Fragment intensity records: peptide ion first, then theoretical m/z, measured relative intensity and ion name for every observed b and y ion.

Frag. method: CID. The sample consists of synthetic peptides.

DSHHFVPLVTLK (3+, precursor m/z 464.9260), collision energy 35
147.113 11 y(1)
181.126 2 y(3)^2
203.066 2 b(2)
239.096 3 b(4)^2
260.197 9 y(2)
287.202 3 y(5)^2
312.630 10 b(5)^2
335.729 100 y(6)^2
340.125 6 b(3)
361.245 5 y(3)
362.164 87 b(6)^2
385.263 11 y(7)^2
410.690 9 b(7)^2
458.797 38 y(8)^2
460.313 2 y(4)
467.233 1 b(8)^2
477.184 6 b(4)
527.326 8 y(9)^2
567.291 8 b(10)^2
573.397 13 y(5)
595.856 10 y(10)^2
624.253 26 b(5)
639.372 5 y(11)^2
670.450 92 y(6)
723.321 30 b(6)
769.518 1 y(7)
820.374 1 b(7)
916.587 1 y(8)
933.458 1 b(8)
1032.526 1 b(9)
1053.646 1 y(9)

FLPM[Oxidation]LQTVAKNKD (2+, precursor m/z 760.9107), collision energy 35
261.160 1 b(2)
262.140 1 y(2)
358.213 2 b(3)
376.183 3 y(3)
388.219 1 y(7)^2
452.248 1 y(8)^2
504.278 3 y(4)
505.248 2 b(4)
573.323 5 b(10)^2
575.315 7 y(5)
582.308 1 y(10)^2
618.332 3 b(5)
630.344 7 b(11)^2
630.834 100 y(11)^2
674.383 4 y(6)
687.376 4 y(12)^2
694.392 18 b(12)^2
746.391 4 b(6)
775.431 4 y(7)
847.438 1 b(7)
903.489 2 y(8)
946.507 2 b(8)
1016.573 4 y(9)
1017.544 3 b(9)
1145.639 1 b(10)
1163.609 1 y(10)
1259.682 3 b(11)
1260.662 9 y(11)

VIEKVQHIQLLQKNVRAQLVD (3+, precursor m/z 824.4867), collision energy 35
285.186 2 b(5)^2
342.202 6 b(3)
346.197 4 y(3)
351.201 4 y(6)^2
417.745 4 b(7)^2
470.297 12 b(4)
474.256 7 y(4)
474.287 7 b(8)^2
538.317 9 b(9)^2
545.293 13 y(5)
569.366 26 b(5)
585.833 11 y(10)^2
642.375 13 y(11)^2
651.401 23 b(11)^2
697.424 23 b(6)
701.394 48 y(6)
715.430 30 b(12)^2
762.946 18 y(13)^2
779.477 32 b(13)^2
800.462 30 y(7)
834.483 15 b(7)
836.499 9 b(14)^2
886.033 36 b(15)^2
888.018 62 y(15)^2
914.505 58 y(8)
947.567 23 b(8)
952.047 36 y(16)^2
964.084 8 b(16)^2
999.602 20 b(17)^2
1001.581 100 y(17)^2
1042.600 36 y(9)
1063.631 55 b(18)^2
1065.629 46 y(18)^2
1075.626 11 b(9)
1120.173 42 b(19)^2
1130.150 97 y(19)^2
1169.708 8 b(20)^2
1170.659 19 y(10)
1186.692 7 y(20)^2
1188.710 12 b(10)
1283.743 7 y(11)
1301.794 15 b(11)
1396.827 8 y(12)
1429.853 1 b(12)
1524.886 1 y(13)
1637.970 1 y(14)

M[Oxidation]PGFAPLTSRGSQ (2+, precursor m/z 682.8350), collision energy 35
234.108 1 y(2)
245.095 4 b(2)
291.130 1 y(3)
302.117 4 b(3)
318.159 1 y(6)^2
423.227 8 y(8)^2
447.231 2 y(4)
449.185 11 b(4)
458.746 3 y(9)^2
520.222 31 b(5)
532.280 1 y(10)^2
534.263 6 y(5)
537.774 2 b(10)^2
560.791 3 y(11)^2
566.284 1 b(11)^2
609.317 10 y(12)^2
609.800 10 b(12)^2
617.275 1 b(6)
635.311 8 y(6)
730.359 2 b(7)
748.395 2 y(7)
831.407 2 b(8)
845.448 100 y(8)
916.485 36 y(9)
918.439 1 b(9)
1063.553 8 y(10)
1074.540 1 b(10)
1120.575 13 y(11)
1131.562 1 b(11)
1217.627 2 y(12)
1218.594 3 b(12)

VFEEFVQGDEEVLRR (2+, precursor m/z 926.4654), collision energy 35
331.220 2 y(2)
376.187 7 b(3)
444.304 2 y(3)
487.257 9 y(8)^2
505.229 12 b(4)
543.373 17 y(4)
551.286 4 y(9)^2
600.820 4 y(10)^2
652.298 16 b(5)
672.415 17 y(5)
674.354 46 y(11)^2
738.876 46 y(12)^2
751.366 16 b(6)
801.458 100 y(6)
803.397 11 y(13)^2
839.410 2 b(14)^2
876.931 7 y(14)^2
879.425 9 b(7)
916.485 3 y(7)
936.446 2 b(8)
973.506 10 y(8)
1051.473 17 b(9)
1101.565 4 y(9)
1180.516 3 b(10)
1200.633 3 y(10)
1309.558 2 b(11)
1347.702 1 y(11)
1408.627 2 b(12)
1521.711 1 b(13)
1605.787 1 y(13)
1677.812 16 b(14)

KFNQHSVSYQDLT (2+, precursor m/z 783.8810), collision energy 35
233.150 1 y(2)
276.171 1 b(2)
348.177 1 y(3)
390.214 1 b(3)
421.219 1 b(7)^2
464.735 1 b(8)^2
476.235 2 y(4)
518.272 1 b(4)
525.249 1 y(9)^2
546.267 2 b(9)^2
589.278 2 y(10)^2
610.296 11 b(10)^2
639.298 2 y(5)
646.299 1 y(11)^2
655.331 8 b(5)
667.810 63 b(11)^2
719.833 2 y(12)^2
724.352 100 b(12)^2
726.330 4 y(6)
742.363 5 b(6)
825.399 1 y(7)
841.432 18 b(7)
912.431 2 y(8)
928.464 6 b(8)
1049.490 3 y(9)
1091.527 7 b(9)
1177.548 1 y(10)
1219.585 3 b(10)
1291.591 1 y(11)
1334.612 1 b(11)
1438.660 1 y(12)
1447.696 1 b(12)

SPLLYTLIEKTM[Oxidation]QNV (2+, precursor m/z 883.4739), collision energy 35
298.176 3 b(3)
360.188 6 y(3)
411.260 9 b(4)
433.208 1 y(7)^2
507.223 8 y(4)
546.292 3 y(9)^2
574.324 14 b(5)
608.271 10 y(5)
630.366 1 b(11)^2
675.371 8 b(6)
678.347 1 y(11)^2
703.884 4 b(12)^2
736.366 45 y(6)
767.913 21 b(13)^2
788.455 30 b(7)
791.431 1 y(13)^2
824.934 65 b(14)^2
839.958 2 y(14)^2
865.408 100 y(7)
901.539 27 b(8)
978.492 51 y(8)
1030.582 37 b(9)
1091.577 15 y(9)
1158.677 18 b(10)
1192.624 23 y(10)
1259.725 16 b(11)
1355.688 14 y(11)
1406.760 17 b(12)
1468.772 2 y(12)
1534.819 12 b(13)
1581.856 1 y(13)
1648.861 1 b(14)